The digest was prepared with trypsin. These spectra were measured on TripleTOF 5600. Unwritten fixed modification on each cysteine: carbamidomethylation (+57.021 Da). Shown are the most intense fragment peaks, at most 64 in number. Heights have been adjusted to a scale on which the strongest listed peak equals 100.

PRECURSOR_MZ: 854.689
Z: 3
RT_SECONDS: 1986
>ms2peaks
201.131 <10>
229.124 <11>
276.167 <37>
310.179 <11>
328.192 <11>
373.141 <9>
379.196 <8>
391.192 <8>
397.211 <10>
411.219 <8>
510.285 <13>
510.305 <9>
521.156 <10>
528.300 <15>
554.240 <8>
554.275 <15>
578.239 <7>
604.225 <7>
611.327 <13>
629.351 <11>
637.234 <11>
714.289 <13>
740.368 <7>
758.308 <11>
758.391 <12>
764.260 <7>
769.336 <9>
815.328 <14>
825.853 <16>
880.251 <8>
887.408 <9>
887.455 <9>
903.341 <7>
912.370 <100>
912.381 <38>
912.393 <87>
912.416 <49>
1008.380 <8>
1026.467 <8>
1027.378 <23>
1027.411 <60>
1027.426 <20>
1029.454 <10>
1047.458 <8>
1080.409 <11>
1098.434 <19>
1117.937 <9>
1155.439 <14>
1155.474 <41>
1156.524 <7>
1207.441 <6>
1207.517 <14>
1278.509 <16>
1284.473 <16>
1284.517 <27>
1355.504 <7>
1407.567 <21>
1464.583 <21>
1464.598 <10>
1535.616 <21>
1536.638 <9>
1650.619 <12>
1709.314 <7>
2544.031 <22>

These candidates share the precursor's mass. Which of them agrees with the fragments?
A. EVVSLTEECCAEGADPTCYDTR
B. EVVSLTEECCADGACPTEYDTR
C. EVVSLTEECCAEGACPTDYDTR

It's A: EVVSLTEECCAEGADPTCYDTR.

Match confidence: near certain, 99%
Peak labels:
m/z 912.39: y7
m/z 1027.41: y8
m/z 1155.47: y10
m/z 276.17: y2
m/z 1284.52: y11
m/z 1407.57: b12
m/z 1535.62: b14
m/z 1098.43: y9
m/z 1278.51: b11
m/z 528.30: b5
m/z 815.33: y6
m/z 1207.52: b10
m/z 510.29: b5-H2O
m/z 714.29: y5
m/z 758.39: b7
m/z 310.18: b3-H2O
m/z 629.35: b6
m/z 328.19: b3
m/z 758.31: y13++
m/z 397.21: b4-H2O
m/z 1464.60: b13
m/z 1029.45: b9-H2O
m/z 1117.94: y19++
m/z 391.19: y3
m/z 1047.46: b9
m/z 740.37: b7-H2O
m/z 578.24: y10++